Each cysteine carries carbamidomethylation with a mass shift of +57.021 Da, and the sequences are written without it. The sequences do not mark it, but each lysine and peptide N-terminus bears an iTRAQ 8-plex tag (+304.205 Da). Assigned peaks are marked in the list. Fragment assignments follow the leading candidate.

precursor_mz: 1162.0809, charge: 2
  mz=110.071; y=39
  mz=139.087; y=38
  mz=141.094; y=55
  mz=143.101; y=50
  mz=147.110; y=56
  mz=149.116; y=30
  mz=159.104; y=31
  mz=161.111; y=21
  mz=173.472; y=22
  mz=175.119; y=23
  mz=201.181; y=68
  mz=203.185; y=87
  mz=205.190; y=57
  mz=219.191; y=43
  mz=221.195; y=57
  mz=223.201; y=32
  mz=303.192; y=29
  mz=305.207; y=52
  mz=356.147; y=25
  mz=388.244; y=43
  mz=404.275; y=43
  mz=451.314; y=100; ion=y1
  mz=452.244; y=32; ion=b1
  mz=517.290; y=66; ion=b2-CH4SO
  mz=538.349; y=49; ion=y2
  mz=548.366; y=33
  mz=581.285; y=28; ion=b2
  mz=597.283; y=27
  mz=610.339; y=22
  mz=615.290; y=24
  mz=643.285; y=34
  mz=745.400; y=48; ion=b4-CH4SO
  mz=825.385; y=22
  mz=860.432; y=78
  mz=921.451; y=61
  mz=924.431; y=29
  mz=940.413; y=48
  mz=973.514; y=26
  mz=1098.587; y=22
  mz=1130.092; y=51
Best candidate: M[Oxidation]EIDDLASNM[Oxidation]ETVSK
P(correct): 0.90
Chemical formula: C82[13C]14H163N23[15N]2O36S2
Calculated monoisotopic mass: 2322.1544 Da
Mass error: -3.1 ppm
Matched intensity: 19%
Precursor neutral mass: 2322.147 Da

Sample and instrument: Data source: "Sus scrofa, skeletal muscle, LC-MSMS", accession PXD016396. Taxonomy: Sus scrofa domesticus. Sample conditions: run type: fraction series; strain: Duroc x Landrace x Large White crossbred; material: longissimus dorsi skeletal muscle; multiplexed diets: control (1.31% lysine), lysine deficiency (0.83% lysine), lysine rescue, pooled reference; fraction: 8. Proteins were digested with trypsin. Instrument: Orbitrap Fusion, HCD.